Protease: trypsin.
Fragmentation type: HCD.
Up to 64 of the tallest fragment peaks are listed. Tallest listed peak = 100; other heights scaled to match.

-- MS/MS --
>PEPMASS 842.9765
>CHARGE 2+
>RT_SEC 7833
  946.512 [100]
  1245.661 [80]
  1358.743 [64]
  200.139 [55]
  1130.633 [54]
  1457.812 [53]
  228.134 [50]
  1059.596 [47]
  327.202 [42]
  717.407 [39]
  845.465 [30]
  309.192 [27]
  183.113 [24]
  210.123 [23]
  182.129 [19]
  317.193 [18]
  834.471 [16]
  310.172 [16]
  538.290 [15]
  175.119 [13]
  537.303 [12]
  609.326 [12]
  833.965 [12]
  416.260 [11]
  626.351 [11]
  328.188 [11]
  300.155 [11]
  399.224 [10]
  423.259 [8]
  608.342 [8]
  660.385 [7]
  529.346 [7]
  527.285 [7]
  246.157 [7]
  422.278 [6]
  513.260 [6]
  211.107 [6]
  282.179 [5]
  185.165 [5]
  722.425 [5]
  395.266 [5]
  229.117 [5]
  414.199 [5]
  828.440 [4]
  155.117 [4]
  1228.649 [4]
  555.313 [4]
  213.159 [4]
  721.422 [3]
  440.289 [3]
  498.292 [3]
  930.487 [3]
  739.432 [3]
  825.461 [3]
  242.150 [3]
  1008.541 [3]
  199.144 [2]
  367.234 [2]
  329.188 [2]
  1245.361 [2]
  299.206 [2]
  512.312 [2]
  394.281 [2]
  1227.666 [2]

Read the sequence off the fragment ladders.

Converting the precursor at m/z 842.9765 (2+) to neutral mass gives 1683.938 Da.

y series from the C-terminal end, starting value H2O + H+ (19.018):
y1 175.119: +156.101 = R
y2 246.157: +71.038 = A
y3 317.193: +71.036 = A
y4 416.260: +99.067 = V
y5 529.346: +113.086 = L/I
y6 660.385: +131.039 = M
y7 717.407: +57.022 = G
y8 845.465: +128.058 = Q
y9 946.512: +101.047 = T
y10 1059.596: +113.084 = L/I
y11 1130.633: +71.037 = A
y12 1245.661: +115.028 = D
y13 1358.743: +113.082 = L/I
y14 1457.812: +99.069 = V
Last y ion to whole peptide (MH+): 227.13 = a gap that may be A + R, or L/I + N, or Q + V (this step gives no order)

b ladder, read from the N-terminal end, beginning with a proton (1.007):
b2 228.134: +227.127 = a gap that may be A + R, or L/I + N, or Q + V (this step gives no order)
b3 327.202: +99.068 = V
b4 440.289: +113.087 = L/I
b5 555.313: +115.024 = D
b6 626.351: +71.038 = A
b7 739.432: +113.081 = L/I

The steps fix [227.127]VLDALTQGMLVAAR, where a mass stands for residues that they leave open. Each L may be isoleucine.

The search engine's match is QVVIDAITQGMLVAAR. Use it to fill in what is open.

227.127 = QV (calculated 227.127)
Its calculated mass is 1683.934 Da, and the precursor gives 1683.938.

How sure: 99%
Matched peaks:
  175.12 y1
  185.17 internal VI-CO
  199.14 internal VV
  200.14 a2
  210.12 b2-H2O
  211.11 b2-NH3
  213.16 internal VI
  228.13 b2
  229.12 internal ID
  242.15 internal VAA
  246.16 y2
  299.21 a3
  300.16 internal IDA
  309.19 b3-H2O
  317.19 y3
  327.20 b3
  328.19 internal VID
  399.22 internal VIDA
  416.26 y4
  422.28 b4-H2O
  423.26 b4-NH3
  440.29 b4
  529.35 y5
  537.30 b5-H2O
  538.29 b5-NH3
  555.31 b5
  608.34 b6-H2O
  609.33 b6-NH3
  626.35 b6
  660.39 y6
  717.41 y7
  721.42 b7-H2O
  739.43 b7
  828.44 y8-NH3
  833.97 prec-H2O++
  834.47 prec-H2O++ iso1
  845.47 y8
  946.51 y9
  1008.54 b10-NH3
  1059.60 y10
  1130.63 y11
  1245.66 y12
  1358.74 y13
  1457.81 y14